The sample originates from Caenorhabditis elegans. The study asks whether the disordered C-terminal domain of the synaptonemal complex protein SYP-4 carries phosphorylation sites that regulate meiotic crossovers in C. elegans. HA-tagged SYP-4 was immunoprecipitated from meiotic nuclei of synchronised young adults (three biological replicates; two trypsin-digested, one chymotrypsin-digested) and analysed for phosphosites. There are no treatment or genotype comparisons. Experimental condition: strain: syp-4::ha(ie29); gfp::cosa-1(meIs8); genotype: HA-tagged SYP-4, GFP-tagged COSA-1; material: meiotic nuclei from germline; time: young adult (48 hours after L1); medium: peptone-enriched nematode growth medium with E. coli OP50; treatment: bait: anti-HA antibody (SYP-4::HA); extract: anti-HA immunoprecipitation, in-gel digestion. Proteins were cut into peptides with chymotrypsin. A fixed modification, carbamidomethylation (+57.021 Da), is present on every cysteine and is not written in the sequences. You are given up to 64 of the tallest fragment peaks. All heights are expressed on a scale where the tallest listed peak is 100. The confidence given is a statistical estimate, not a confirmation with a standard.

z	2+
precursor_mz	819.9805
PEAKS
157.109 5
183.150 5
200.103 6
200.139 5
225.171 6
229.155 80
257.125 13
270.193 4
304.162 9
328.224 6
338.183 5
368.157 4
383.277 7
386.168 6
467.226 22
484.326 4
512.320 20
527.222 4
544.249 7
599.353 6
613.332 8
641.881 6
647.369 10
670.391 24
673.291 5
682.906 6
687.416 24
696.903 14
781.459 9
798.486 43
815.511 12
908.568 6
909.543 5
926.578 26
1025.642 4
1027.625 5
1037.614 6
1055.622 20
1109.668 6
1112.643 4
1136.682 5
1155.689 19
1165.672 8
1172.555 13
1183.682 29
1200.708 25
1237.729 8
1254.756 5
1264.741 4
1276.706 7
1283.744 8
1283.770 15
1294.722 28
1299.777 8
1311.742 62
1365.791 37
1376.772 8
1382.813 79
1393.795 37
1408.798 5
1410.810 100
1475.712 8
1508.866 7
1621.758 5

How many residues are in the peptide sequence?
15 amino acid residues.

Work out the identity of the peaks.
y(2) +PL: 229.155
y(3) +V: 328.224
b(2) +RL: 270.193
b(3) +I: 383.277
b(4) +E: 512.320
b(5) +S: 599.353
b(6) +A: 670.391
b(7) +K: 798.486
b(8) +K: 926.578
b(9) +E: 1055.622
b(10) +G: 1112.643
b(11) +A: 1183.682
b(12) +Q: 1311.742
b(13) +V: 1410.810
b(7)-NH3: 781.459
b(8)-H2O: 908.568
b(9)-H2O: 1037.614
b(11)-H2O: 1165.672
b(12)-NH3: 1294.722
b(12)-H2O^2+: 647.369
b(13)-NH3: 1393.795
b(13)-H2O^2+: 696.903
a(4): 484.326
a(9): 1027.625
a(11): 1155.689
a(12): 1283.744
a(13): 1382.813
int(AQ): 200.103
int(AK): 200.139
int(GAQ): 257.125
int(EGAQ): 386.168

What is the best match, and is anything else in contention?
RLIESAKKEGAQVPL (0.99)

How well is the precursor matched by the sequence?
m/z (calc) = 819.9805; error = 0.0 ppm.

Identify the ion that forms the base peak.
The annotation at m/z 1410.810 is b(13), which stands for the first 13 residues (RLIESAKKEGAQV), charge 1+.

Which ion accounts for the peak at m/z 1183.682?
m/z 1183.682 is identified as b(11), representing the first 11 residues (RLIESAKKEGA), charge 1+.